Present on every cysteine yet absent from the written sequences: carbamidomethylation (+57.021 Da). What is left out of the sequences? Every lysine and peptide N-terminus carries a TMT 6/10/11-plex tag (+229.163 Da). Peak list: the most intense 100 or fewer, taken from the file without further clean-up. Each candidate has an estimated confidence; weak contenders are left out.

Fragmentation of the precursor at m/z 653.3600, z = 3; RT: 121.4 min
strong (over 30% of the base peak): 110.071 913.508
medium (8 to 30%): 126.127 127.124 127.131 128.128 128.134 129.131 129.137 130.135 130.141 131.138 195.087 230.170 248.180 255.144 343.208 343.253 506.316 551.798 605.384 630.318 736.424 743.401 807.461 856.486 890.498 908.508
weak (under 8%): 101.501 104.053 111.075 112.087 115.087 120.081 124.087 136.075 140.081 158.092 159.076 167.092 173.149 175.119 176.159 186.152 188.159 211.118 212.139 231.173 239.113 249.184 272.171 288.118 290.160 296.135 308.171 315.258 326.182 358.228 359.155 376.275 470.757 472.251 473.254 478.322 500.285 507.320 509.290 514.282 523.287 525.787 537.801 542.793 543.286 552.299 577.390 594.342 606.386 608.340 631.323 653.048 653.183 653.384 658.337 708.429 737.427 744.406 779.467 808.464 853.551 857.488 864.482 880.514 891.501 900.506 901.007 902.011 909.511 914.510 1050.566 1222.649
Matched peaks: [(175.12, "y1"), (272.17, "y2"), (343.21, "y3"), (472.25, "y4"), (543.29, "y5"), (630.32, "y6"), (743.40, "y7"), (856.49, "y8"), (913.51, "y9"), (1050.57, "y10"), (525.79, "y10^2"), (1222.65, "y12"), (343.25, "b1"), (506.32, "b2"), (605.38, "b3"), (736.42, "b4"), (807.46, "b5"), (908.51, "b6"), (523.29, "b7^2"), (551.80, "b8^2"), (608.34, "b9^2"), (158.09, "y1-17"), (255.14, "y2-17"), (326.18, "y3-17"), (890.50, "b6-18"), (514.28, "b7-18^2"), (542.79, "b8-18^2"), (315.26, "a1"), (478.32, "a2"), (577.39, "a3"), (708.43, "a4"), (779.47, "a5"), (880.51, "a6"), (159.08, "internal SA"), (167.09, "internal HG-28"), (195.09, "internal HG"), (211.12, "internal TH-28"), (239.11, "internal TH"), (288.12, "internal SAE"), (296.14, "internal THG"), (308.17, "internal HGI"), (359.16, "internal SAEA"), (104.05, "imm M"), (110.07, "imm H"), (112.09, "imm R-17"), (136.08, "imm Y"), (230.17, "tag ion"), (126.13, "tag reporter"), (127.12, "tag reporter"), (127.13, "tag reporter"), (128.13, "tag reporter"), (128.13, "tag reporter"), (129.13, "tag reporter"), (129.14, "tag reporter"), (130.14, "tag reporter"), (130.14, "tag reporter"), (131.14, "tag reporter"), (111.08, "imm H 13C"), (231.17, "tag ion 13C"), (507.32, "b2 13C"), (552.30, "b8^2 13C"), (606.39, "b3 13C"), (631.32, "y6 13C"), (737.43, "b4 13C"), (744.41, "y7 13C"), (808.46, "b5 13C"), (857.49, "y8 13C"), (891.50, "b6-18 13C"), (909.51, "b6 13C"), (914.51, "y9 13C")]
Candidate sequences:
  IYVMATHGILSAEAPR [confident]
PTMs: only the fixed ones | Molecular formula: C85[13C]4H145N22[15N]O24S | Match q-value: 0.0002 | From protein: Phosphoribosyl pyrophosphate synthase-associated protein 1 (Prpsap1, Q9D0M1) | Precursor neutral mass: 1957.058 Da

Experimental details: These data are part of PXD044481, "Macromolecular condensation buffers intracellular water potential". This one is from Mus musculus. The sample: material: primary lung fibroblasts; tmt channels: control, hypoosmotic, hyperosmotic, low temperature, high temperature (duplicates) mixed in one run. The sample was digested using trypsin. Acquisition details: instrument Q Exactive, fragmentation HCD.